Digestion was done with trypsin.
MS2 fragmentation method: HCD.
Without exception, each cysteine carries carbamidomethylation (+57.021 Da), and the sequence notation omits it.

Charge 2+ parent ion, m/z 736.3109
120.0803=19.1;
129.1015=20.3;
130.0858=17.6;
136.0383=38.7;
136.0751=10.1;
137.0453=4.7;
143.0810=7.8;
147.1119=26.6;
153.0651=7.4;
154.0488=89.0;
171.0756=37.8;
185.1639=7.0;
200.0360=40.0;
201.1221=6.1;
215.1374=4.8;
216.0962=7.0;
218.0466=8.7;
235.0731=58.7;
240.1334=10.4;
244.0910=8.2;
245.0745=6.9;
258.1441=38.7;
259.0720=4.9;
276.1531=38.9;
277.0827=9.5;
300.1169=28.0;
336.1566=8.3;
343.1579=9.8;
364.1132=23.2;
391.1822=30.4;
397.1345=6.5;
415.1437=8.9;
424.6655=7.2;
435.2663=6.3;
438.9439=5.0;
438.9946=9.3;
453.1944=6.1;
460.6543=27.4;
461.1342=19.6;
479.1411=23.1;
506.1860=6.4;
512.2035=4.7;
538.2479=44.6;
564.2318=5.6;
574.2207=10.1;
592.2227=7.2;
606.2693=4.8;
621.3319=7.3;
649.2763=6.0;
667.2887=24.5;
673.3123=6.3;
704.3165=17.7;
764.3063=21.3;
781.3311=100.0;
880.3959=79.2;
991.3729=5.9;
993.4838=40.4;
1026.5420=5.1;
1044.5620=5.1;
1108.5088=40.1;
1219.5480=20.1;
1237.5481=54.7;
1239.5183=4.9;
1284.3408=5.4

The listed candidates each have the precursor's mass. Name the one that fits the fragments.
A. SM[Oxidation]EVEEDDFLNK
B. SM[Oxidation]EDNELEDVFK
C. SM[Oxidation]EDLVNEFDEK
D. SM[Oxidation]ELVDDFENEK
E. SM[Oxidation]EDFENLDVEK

SM[Oxidation]EDLVNEFDEK, candidate C. Ion types: b and y; matched: 7 for A, 7 for B, 14 for C, 7 for D and 8 for E.

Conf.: near certain, 99%
Explained peaks:
- 120.0803: imm F
- 129.1015: y1-H2O+
- 130.0858: y1-NH3+
- 147.1119: y1+
- 171.0756: b2-CH4SO+
- 216.0962: int(NE-CO)
- 235.0731: b2+
- 244.0910: int(NE)
- 245.0745: int(ED)
- 258.1441: y2-H2O+
- 259.0720: int(M[Oxidation]E-H2O)
- 276.1531: y2+
- 277.0827: int(M[Oxidation]E)
- 300.1169: b3-CH4SO+
- 343.1579: int(VNE)
- 364.1132: b3+
- 391.1822: y3+
- 415.1437: b4-CH4SO+
- 461.1342: b4-H2O+
- 479.1411: b4+
- 506.1860: int(NEFD)
- 538.2479: y4+
- 564.2318: a5+
- 592.2227: b5+
- 649.2763: y5-H2O+
- 667.2887: y5+
- 704.3165: prec-CH4SO++
- 764.3063: y6-NH3+
- 781.3311: y6+
- 880.3959: y7+
- 993.4838: y8+
- 1108.5088: y9+
- 1219.5480: y10-H2O+
- 1237.5481: y10+